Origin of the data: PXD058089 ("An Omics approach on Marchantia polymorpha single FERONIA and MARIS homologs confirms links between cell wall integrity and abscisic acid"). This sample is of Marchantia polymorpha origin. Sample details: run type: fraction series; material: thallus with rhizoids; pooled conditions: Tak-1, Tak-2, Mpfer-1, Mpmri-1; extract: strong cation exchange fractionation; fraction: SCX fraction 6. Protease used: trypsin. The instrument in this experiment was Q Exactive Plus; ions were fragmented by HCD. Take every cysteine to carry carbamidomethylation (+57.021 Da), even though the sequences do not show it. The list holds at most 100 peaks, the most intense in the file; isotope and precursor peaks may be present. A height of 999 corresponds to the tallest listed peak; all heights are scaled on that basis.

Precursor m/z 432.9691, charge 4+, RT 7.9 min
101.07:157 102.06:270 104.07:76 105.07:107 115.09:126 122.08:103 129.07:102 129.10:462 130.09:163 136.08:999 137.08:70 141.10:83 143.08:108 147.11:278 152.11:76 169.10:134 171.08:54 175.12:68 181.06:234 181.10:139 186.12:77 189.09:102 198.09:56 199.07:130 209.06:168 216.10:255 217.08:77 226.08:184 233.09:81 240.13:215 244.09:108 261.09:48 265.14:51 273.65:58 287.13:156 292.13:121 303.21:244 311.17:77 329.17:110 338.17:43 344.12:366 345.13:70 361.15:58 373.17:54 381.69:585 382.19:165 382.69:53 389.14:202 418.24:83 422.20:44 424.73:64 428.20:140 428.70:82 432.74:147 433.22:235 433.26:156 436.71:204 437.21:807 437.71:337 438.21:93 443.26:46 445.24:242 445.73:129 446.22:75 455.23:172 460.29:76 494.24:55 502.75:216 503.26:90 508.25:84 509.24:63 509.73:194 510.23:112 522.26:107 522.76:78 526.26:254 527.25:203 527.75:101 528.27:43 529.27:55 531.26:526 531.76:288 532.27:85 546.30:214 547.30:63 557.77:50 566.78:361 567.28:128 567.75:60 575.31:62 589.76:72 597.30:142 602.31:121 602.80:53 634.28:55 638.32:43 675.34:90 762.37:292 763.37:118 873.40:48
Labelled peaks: 147.11 y1 +K; 460.29 y4 +QGK; 575.31 y5 +D; 445.24 y8++ +GEK; 502.75 y9++ +N(+0.98); 531.26 y10++ +G; 566.78 y11++ +A; 602.31 y12++ +A; 216.10 b2 +SQ; 287.13 b3 +A; 455.23 b5 +PA; 526.26 b6 +A; 597.30 b7 +A; 129.10 y1-H2O; 130.09 y1-NH3; 443.26 y4-NH3; 494.24 y9-NH3++; 522.26 y10-H2O++; 557.77 y11-H2O++; 198.09 b2-H2O; 199.07 b2-NH3; 508.25 b6-H2O; 509.24 b6-NH3; 240.13 internal APA; 244.09 internal AGN(+0.98); 311.17 internal APAA; 373.17 internal EKD; 101.07 Imm-Q; 102.06 Imm-E; 503.26 y9++ isotope; 531.76 y10++ isotope; 532.27 y10++ 2nd isotope
Ranked matches:
* SQAPAAAAGN(+0.98)GEKDQGKK (prob. 98%)
Modifications: deamidation on N10 | Elemental formula: C70H117N23O28 | Mass error: +2.0 ppm